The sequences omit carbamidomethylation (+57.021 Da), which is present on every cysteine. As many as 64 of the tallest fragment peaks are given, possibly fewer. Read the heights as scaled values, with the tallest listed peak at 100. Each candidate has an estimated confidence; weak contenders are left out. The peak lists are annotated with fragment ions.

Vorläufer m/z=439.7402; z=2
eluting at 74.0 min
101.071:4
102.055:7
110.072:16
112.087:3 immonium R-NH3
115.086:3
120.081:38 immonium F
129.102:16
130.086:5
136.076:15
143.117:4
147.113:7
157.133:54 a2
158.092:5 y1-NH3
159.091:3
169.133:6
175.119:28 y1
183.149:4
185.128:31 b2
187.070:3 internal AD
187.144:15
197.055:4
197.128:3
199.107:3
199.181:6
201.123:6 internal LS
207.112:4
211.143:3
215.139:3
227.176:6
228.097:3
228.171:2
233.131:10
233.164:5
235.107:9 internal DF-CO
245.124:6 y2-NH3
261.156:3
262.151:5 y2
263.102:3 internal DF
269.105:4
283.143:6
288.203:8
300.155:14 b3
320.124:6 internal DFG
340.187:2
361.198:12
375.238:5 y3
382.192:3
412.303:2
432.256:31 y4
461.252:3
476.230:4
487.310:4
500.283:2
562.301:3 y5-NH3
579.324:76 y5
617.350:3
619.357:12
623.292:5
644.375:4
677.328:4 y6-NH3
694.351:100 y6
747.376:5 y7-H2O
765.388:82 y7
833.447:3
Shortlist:
1) IADFGLSR - confident, 99%
Mods: none
Molecular formula: C39H63N11O12
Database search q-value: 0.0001

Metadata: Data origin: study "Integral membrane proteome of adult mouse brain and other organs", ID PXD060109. Organism: Mus musculus. Recorded for this sample: genotype: wild type; material: lung; extract: integral membrane fraction (carbonate-extracted); time: adult. Digestion was done with trypsin.